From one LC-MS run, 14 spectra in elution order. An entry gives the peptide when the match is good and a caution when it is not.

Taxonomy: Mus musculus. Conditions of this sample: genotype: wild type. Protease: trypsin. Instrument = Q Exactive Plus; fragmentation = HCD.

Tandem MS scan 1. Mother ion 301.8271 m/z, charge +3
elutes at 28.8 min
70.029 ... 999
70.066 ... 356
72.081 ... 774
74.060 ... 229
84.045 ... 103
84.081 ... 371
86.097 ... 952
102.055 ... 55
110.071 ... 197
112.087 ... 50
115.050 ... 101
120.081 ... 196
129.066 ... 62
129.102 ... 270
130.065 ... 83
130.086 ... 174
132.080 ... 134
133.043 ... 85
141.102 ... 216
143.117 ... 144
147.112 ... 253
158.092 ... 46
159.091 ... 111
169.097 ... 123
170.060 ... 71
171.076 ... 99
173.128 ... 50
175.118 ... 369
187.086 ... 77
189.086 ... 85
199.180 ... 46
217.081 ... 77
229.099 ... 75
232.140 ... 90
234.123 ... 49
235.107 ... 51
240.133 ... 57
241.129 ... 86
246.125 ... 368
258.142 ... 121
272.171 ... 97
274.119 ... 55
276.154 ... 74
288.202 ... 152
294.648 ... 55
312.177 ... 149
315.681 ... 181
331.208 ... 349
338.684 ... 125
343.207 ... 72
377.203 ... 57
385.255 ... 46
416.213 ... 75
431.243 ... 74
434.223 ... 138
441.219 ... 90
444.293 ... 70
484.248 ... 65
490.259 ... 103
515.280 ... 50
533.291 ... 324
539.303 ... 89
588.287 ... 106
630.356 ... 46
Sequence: no confident match

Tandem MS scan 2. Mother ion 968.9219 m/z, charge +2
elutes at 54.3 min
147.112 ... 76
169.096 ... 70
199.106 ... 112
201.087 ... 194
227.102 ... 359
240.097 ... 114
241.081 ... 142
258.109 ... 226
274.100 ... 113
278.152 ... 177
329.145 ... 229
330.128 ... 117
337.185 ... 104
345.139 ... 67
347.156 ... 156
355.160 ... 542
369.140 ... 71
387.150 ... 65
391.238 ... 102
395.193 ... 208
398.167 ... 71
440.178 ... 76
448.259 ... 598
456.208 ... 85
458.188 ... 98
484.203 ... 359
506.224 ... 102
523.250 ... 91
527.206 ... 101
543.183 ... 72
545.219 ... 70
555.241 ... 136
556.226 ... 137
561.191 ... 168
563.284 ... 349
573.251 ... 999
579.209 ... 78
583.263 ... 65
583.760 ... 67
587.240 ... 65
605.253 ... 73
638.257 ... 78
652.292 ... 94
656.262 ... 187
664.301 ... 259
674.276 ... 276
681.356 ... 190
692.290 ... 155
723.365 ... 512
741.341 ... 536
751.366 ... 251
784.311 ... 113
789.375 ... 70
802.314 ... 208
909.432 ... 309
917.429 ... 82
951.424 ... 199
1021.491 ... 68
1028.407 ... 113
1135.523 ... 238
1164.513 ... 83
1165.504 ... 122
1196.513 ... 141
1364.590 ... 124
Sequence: SEGAAEEQPEPAPAPEQEA
Reliability: 99%
Alternative assignments: none found
Mass error: -2.1 ppm
Residues the ladder does not order: S1-G3, A5-E6, E7-Q8, P9-E10, P11-A12, P13-A14, P15-E16, Q17-A19
Peak annotations:
573.251 → y5
355.160 → EQP internal
741.341 → y7
227.102 → PE internal
484.203 → EEQP internal
563.284 → PEPAPA internal
909.432 → y9
1135.523 → y11
329.145 → y3-H2O
258.109 → EQ internal
802.314 → b8
395.193 → PEPA internal
201.087 → y2-H2O
656.262 → b7-H2O
347.156 → y3
1196.513 → b12
556.226 → y5-NH3
555.241 → y5-H2O
1364.590 → b14
330.128 → y3-NH3
240.097 → EQ-H2O internal
1028.407 → b10
784.311 → b8-H2O
274.100 → b3
199.106 → PE-CO internal
337.185 → PAPA internal
527.206 → b6-H2O
458.188 → y4-H2O
652.292 → PAPEQE internal
523.250 → PAPEQ internal
369.140 → EEQ-H2O internal
398.167 → b5-H2O
545.219 → b6
169.096 → PA internal
345.139 → b4
387.150 → EEQ internal

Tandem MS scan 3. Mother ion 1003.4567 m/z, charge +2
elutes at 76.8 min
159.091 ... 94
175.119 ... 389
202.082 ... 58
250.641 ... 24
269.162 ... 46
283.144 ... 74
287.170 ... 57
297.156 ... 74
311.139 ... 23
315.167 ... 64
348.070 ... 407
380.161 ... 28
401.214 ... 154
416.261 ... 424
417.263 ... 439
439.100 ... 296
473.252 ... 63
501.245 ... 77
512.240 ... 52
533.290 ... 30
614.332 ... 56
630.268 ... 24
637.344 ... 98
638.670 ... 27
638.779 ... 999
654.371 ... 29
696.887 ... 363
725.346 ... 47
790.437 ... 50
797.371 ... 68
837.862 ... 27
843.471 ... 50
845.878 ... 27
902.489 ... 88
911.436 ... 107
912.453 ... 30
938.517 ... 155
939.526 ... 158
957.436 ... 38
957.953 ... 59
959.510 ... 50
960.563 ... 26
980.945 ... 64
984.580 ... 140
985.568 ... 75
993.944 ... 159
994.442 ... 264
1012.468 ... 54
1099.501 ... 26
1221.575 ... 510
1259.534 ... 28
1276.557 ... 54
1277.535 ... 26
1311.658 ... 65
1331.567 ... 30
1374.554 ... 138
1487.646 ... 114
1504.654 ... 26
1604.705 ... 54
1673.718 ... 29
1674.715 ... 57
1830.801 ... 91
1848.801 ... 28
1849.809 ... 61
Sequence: GGSLWLN(deam)C(cam)STNC(cam)PRPER with an M+1 precursor
Reliability: 90%
Alternative assignments: none found
Residues the ladder does not order: G1-S3, C8-C12, P13-R14, P15-E16
Peak annotations:
638.779 → y10(2+)
175.119 → y1
994.442 → parent-NH3(2+)
993.944 → parent-H2O(2+)
401.214 → y3
1374.554 → y11-NH3
1487.646 → y12-NH3
637.344 → y5-NH3
159.091 → imm(W)
1830.801 → b16
501.245 → b5
297.156 → b4-H2O
797.371 → y6-NH3
315.167 → b4
473.252 → a5
202.082 → b3
287.170 → a4
1674.715 → y13-NH3 isotope
614.332 → b6
1604.705 → b14
1276.557 → y10
1012.468 → y8-NH3
654.371 → y5
1673.718 → y13-NH3
1259.534 → y10-NH3
845.878 → y13(2+)
1099.501 → y9-NH3
1504.654 → y12
630.268 → y10-NH3(2+)

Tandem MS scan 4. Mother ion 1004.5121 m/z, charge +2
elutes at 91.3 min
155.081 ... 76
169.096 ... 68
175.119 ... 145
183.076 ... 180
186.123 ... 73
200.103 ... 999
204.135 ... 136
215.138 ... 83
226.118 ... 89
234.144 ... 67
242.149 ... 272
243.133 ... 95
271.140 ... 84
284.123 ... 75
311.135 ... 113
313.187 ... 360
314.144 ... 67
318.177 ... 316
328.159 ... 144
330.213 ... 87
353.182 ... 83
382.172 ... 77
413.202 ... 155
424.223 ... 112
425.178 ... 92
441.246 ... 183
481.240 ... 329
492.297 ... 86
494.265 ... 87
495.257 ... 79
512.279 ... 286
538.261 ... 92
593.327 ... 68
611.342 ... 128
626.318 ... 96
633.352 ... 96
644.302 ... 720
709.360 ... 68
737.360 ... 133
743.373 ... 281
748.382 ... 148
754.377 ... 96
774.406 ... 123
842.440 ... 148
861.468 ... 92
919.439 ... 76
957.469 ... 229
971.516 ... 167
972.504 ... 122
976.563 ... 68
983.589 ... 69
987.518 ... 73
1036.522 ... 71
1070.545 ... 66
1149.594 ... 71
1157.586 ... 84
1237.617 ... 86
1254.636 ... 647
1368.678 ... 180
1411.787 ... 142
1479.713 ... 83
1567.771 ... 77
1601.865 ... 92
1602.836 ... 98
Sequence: unassigned

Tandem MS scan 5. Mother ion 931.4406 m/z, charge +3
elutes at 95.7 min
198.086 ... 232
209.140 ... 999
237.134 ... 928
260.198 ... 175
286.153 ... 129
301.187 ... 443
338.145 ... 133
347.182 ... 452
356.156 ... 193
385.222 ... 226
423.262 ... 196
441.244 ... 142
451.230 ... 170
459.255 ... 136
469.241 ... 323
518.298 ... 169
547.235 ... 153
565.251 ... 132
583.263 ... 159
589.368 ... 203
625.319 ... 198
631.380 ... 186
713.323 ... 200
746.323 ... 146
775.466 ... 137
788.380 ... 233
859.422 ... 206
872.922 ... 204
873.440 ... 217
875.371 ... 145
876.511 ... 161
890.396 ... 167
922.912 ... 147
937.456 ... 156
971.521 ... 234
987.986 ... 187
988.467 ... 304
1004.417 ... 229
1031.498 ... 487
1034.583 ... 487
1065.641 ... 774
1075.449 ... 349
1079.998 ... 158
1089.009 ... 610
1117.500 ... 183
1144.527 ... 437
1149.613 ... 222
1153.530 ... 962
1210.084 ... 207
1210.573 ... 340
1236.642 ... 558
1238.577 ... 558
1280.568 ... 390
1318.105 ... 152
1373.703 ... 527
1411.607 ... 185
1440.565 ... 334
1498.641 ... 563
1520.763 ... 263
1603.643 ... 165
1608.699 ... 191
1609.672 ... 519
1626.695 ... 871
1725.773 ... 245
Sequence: GTGTGIENSTESHFHSN(deam)GTTSVTSILR with an M+1 precursor
Reliability: 90%
Alternative assignments: none found
Residues the ladder does not order: G1-N8, S12-H13, G18-T19, S21-V22, T23-R27
Peak annotations:
1236.642 → y12
1373.703 → y13
1034.583 → y10
1031.498 → y19(2+)
1144.527 → y21-NH3(2+)
469.241 → b6-H2O
1520.763 → y14
198.086 → b3-H2O
1149.613 → y11
872.922 → y16(2+)
589.368 → y5
356.156 → b5-H2O
987.986 → y18(2+)
876.511 → y8
1079.998 → y20-NH3(2+)
937.456 → y17(2+)
775.466 → y7

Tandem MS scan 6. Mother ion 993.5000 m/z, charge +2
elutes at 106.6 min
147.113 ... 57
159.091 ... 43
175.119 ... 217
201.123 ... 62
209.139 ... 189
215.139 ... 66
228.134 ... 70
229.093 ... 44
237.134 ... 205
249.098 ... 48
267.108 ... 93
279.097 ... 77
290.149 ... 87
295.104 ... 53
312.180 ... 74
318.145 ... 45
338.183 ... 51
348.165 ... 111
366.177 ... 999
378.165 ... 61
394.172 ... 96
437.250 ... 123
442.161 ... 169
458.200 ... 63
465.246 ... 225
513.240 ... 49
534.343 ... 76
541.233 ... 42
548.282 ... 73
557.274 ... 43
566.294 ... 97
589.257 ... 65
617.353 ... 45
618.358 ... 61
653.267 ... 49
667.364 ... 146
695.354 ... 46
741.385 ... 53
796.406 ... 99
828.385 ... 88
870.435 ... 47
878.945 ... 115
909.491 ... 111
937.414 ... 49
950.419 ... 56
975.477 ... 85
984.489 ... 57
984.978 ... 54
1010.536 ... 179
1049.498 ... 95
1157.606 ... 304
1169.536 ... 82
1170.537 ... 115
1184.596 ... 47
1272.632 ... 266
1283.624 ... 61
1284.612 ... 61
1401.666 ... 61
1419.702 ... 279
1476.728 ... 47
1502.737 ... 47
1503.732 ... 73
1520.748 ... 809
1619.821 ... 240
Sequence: VEHVTFN(deam)FTLENQIHR with an M+1 precursor
Reliability: 90%
Alternative assignments: none found
Residues the ladder does not order: V1-E2, N12-I14
Peak annotations:
366.177 → b3
1520.748 → y12
1157.606 → y9
1419.702 → y11
1272.632 → y10
1619.821 → y13
465.246 → b4
175.119 → y1
237.134 → HV internal
209.139 → HV-CO internal
1010.536 → y8
667.364 → y5
437.250 → a4
878.945 → y14(2+)
909.491 → y7
348.165 → b3-H2O
796.406 → y6
566.294 → b5
267.108 → EH internal
828.385 → b7
312.180 → y2
1503.732 → y12-NH3
548.282 → b5-H2O
215.139 → TL internal
201.123 → a2
984.489 → parent-NH3(2+)
338.183 → a3
249.098 → EH-H2O internal
870.435 → y14-NH3(2+)
1502.737 → y12-H2O
695.354 → b6-H2O

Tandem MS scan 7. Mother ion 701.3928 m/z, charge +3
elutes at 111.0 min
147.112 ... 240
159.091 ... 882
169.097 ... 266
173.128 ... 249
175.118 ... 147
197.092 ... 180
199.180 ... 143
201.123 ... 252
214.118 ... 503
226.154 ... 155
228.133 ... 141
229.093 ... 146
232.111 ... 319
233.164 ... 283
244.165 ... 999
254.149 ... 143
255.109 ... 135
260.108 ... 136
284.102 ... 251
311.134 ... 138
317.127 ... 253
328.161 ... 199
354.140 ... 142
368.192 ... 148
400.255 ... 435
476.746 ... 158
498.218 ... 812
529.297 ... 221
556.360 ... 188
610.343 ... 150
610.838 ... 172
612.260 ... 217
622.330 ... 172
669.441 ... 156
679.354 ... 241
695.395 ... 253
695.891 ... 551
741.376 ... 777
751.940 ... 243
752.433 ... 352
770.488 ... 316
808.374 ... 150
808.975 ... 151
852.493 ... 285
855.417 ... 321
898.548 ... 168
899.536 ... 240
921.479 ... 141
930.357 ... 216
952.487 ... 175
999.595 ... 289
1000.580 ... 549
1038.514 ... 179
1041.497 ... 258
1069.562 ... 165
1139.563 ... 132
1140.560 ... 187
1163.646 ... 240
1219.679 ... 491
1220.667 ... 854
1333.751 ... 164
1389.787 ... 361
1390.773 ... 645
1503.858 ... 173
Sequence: VNNASLIGLGYTQ(deam)TLRPGVK
Reliability: 95%
Alternative assignments: none found
Mass error: +1.6 ppm
Residues the ladder does not order: V1-N2, P17-V19
Peak annotations:
1220.667 → y11
1390.773 → y13
695.891 → y13(2+)
1000.580 → y9
214.118 → b2
400.255 → y4
752.433 → y14(2+)
770.488 → y7
852.493 → y16(2+)
695.395 → parent-H2O(3+)
899.536 → y8
147.112 → y1
1163.646 → y10
328.161 → b3
556.360 → y5
197.092 → b2-NH3
1503.858 → y14
610.838 → y11(2+)
1333.751 → y12
669.441 → y6
808.975 → y15(2+)
254.149 → PGV internal
228.133 → GLG internal
311.134 → b3-NH3

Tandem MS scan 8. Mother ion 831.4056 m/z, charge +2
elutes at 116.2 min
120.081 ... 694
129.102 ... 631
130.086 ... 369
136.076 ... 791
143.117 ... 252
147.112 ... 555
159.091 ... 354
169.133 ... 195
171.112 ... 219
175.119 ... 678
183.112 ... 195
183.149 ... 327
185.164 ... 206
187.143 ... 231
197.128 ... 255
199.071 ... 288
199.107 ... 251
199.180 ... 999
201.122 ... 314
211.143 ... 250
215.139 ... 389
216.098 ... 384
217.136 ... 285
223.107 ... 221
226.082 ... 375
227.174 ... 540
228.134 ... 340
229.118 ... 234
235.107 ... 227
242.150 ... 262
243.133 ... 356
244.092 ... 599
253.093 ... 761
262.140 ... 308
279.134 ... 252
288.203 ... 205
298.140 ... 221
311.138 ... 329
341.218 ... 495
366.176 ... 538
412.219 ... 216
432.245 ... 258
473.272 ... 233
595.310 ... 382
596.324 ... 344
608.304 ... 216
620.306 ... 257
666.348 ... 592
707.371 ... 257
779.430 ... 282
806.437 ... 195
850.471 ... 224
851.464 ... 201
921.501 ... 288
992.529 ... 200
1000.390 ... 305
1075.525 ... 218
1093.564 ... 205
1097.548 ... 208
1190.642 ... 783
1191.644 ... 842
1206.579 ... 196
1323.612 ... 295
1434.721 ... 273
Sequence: LDNLMLELDGTE(cam)NK
Reliability: 15%
Alternative assignments: LDNLMLE(cam)LDGTENK (prob. 15%); LDNLMLELD(cam)GTENK (prob. 10%); other (prob. 60%)
Peak annotations (top candidate):
129.102 → y1-H2O
147.112 → y1
130.086 → y1-NH3
201.122 → a2
229.118 → b2
1075.525 → y9
1206.579 → y10

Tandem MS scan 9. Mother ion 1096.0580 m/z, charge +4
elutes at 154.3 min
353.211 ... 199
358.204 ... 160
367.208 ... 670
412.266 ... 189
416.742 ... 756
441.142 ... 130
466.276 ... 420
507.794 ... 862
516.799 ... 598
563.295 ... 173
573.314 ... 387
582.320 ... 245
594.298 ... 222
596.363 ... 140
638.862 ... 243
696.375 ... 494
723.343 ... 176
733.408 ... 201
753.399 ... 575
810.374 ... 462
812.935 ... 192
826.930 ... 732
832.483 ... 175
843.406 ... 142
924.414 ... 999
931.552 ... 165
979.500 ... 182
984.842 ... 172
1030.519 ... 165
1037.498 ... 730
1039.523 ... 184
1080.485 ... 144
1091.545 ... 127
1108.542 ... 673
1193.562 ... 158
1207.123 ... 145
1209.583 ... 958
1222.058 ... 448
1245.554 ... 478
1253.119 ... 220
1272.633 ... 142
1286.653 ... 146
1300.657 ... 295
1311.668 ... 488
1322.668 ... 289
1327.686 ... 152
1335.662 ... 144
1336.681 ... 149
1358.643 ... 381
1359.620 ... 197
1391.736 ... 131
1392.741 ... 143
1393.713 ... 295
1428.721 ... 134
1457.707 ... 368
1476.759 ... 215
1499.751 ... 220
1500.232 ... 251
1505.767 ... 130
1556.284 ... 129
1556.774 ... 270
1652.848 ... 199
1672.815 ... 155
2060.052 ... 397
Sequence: unidentified

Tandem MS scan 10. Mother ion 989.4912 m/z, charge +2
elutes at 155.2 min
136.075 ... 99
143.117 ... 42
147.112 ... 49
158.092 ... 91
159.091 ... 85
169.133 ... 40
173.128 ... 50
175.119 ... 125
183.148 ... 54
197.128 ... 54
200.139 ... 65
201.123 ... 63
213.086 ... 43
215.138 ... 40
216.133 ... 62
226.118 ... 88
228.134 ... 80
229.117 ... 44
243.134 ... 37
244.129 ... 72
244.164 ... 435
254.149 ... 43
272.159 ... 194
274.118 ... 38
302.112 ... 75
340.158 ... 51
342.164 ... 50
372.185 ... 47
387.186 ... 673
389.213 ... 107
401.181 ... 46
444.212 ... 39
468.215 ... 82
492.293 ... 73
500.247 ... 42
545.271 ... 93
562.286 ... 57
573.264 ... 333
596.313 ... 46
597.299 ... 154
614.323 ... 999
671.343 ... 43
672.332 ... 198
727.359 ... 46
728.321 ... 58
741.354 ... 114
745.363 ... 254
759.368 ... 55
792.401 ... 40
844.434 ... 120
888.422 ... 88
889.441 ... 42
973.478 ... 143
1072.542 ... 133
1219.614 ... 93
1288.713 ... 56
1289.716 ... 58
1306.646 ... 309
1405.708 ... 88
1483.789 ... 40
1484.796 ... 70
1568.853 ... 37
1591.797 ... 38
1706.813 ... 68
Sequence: (cam)-TIDWVSFVEVMPQNQK
Reliability: 75%
Alternative assignments: other (prob. 25%)
Peak annotations:
614.323 → y5
387.186 → b3
244.164 → a2
573.264 → b4
1306.646 → y11
745.363 → y6
672.332 → b5
272.159 → b2
597.299 → y5-NH3
973.478 → y8
1072.542 → y9
844.434 → y7
741.354 → b6-H2O
389.213 → y3
545.271 → a4
1219.614 → y10
888.422 → b7-H2O
226.118 → PQ internal
1405.708 → y12
159.091 → imm(W)
468.215 → PQNQ internal
302.112 → DW internal
1706.813 → y14
201.123 → ID-CO internal
759.368 → b6
340.158 → PQN internal
147.112 → y1
372.185 → y3-NH3
401.181 → DWV internal
229.117 → ID internal
254.149 → b2-H2O
500.247 → y4-NH3
1591.797 → y13
274.118 → DW-CO internal

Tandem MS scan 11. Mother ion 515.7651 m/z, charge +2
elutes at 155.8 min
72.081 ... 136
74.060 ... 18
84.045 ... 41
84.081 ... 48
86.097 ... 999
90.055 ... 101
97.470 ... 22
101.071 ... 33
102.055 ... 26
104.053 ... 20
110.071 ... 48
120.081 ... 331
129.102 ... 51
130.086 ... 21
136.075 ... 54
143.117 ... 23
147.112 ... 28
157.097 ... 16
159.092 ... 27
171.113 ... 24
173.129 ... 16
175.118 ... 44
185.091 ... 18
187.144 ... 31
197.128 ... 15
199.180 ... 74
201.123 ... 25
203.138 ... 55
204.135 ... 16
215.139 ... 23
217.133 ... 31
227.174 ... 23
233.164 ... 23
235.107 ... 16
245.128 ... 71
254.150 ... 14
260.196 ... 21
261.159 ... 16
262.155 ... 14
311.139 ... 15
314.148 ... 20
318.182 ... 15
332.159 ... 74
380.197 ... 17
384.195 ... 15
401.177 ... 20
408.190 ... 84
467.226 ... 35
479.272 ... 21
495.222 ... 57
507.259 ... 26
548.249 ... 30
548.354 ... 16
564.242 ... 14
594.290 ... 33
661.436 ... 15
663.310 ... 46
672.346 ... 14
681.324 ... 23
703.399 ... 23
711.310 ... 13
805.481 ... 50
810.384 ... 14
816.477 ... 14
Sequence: SPFYVSFLA
Reliability: 99%
Alternative assignments: none found
Mass error: -1.4 ppm
Residues the ladder does not order: S1-P2
Peak annotations:
86.097 → imm(L/I)
120.081 → imm(F)
72.081 → imm(V)
90.055 → y1
408.190 → PFY internal
332.159 → b3
245.128 → PF internal
495.222 → b4
203.138 → y2
136.075 → imm(Y)
663.310 → b6-H2O
467.226 → a4
594.290 → b5
217.133 → PF-CO internal
507.259 → PFYV internal
233.164 → FL-CO internal
681.324 → b6
314.148 → b3-H2O
185.091 → b2
261.159 → FL internal
157.097 → a2
235.107 → SF internal
311.139 → FY internal
810.384 → b7-H2O

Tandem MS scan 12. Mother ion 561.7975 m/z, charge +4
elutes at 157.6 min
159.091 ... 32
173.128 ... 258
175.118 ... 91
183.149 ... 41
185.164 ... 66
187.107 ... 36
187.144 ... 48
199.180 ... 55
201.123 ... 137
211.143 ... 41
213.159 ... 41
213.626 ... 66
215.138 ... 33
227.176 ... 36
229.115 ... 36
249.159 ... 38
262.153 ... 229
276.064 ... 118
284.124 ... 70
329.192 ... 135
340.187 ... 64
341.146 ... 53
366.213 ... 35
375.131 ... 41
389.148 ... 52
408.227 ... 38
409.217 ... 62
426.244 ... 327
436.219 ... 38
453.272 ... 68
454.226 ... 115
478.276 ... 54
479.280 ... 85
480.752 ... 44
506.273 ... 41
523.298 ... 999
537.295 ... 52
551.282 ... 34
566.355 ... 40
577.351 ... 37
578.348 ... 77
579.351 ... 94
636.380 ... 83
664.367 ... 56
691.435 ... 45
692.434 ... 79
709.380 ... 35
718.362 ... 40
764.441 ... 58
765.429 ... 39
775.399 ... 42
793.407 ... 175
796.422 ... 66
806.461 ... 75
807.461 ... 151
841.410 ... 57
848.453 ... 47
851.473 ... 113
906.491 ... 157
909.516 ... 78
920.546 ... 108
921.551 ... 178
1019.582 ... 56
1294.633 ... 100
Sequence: IGPGEPLELLC(cam)N(deam)VSGALPPPGR
Reliability: 90%
Alternative assignments: none found
Mass error: -0.5 ppm
Residues the ladder does not order: I1-E5, C11-N12, G15-A16, P20-G21
Peak annotations:
523.298 → y5
426.244 → y4
262.153 → y5(2+)
793.407 → b8
906.491 → b9
329.192 → y3
276.064 → C(cam)N(deam) internal
454.226 → b5
851.473 → y9
1294.633 → b12
175.118 → y1
636.380 → y6
284.124 → PGE internal
453.272 → PLEL internal
213.626 → y4(2+)
340.187 → EPL internal
409.217 → y4-NH3
764.441 → y8
664.367 → b7
1019.582 → b10
199.180 → LL-CO internal
341.146 → GPGE internal
389.148 → LC(cam)N(deam) internal
775.399 → b8-H2O
183.149 → PL-CO internal
375.131 → C(cam)N(deam)V internal
506.273 → y5-NH3
211.143 → PL internal
566.355 → PLELL internal
436.219 → b5-H2O
227.176 → LL internal
187.107 → VS internal
551.282 → b6

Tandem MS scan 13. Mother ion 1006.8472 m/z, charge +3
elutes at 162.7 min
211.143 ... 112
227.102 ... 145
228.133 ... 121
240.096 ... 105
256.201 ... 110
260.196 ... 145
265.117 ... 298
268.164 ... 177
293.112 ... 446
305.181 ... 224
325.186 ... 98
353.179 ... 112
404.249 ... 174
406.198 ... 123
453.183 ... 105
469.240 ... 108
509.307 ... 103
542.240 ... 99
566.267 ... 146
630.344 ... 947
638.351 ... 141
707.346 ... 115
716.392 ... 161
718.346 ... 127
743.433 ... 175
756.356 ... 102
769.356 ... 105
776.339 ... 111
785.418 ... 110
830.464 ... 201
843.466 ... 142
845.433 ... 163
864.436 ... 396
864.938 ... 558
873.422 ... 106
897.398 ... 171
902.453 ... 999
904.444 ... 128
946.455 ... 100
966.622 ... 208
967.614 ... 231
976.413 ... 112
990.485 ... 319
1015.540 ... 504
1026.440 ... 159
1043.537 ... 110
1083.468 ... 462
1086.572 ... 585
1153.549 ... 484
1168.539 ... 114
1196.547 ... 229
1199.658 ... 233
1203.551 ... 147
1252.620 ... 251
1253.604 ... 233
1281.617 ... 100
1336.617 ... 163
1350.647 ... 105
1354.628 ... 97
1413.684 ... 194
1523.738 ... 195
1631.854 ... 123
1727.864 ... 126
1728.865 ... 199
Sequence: no confident match

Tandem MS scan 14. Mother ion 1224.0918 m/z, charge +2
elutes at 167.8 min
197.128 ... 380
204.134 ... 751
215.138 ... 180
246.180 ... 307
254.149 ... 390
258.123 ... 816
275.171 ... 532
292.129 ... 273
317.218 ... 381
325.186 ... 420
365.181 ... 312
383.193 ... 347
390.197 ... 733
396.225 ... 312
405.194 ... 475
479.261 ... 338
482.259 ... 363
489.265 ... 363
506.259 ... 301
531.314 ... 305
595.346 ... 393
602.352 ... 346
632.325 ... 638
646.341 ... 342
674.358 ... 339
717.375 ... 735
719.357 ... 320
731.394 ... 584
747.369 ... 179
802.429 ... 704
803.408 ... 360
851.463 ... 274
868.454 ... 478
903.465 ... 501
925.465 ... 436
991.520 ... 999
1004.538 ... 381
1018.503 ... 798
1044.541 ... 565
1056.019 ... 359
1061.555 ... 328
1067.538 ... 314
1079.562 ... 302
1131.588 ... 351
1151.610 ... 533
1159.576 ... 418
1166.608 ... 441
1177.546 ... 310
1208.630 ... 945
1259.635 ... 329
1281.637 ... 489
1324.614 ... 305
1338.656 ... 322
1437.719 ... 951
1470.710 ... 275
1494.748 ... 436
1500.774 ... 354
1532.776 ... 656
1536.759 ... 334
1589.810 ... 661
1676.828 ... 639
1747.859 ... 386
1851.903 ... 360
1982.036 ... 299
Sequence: WAFFM(ox)ASGPYLDEIAELVDAGK with an M+1 precursor
Reliability: 99%
Alternative assignments: none found
Residues the ladder does not order: W1-A2, F4-M5, P9-L11, E13-I14, G21-K22
Peak annotations:
258.123 → b2
204.134 → y2
390.197 → y4
802.429 → y8
1589.810 → y15
1532.776 → y14
1676.828 → y16
731.394 → y7
1044.541 → y10
275.171 → y3
405.194 → b3
1159.576 → y11
1747.859 → y17
489.265 → y5
602.352 → y6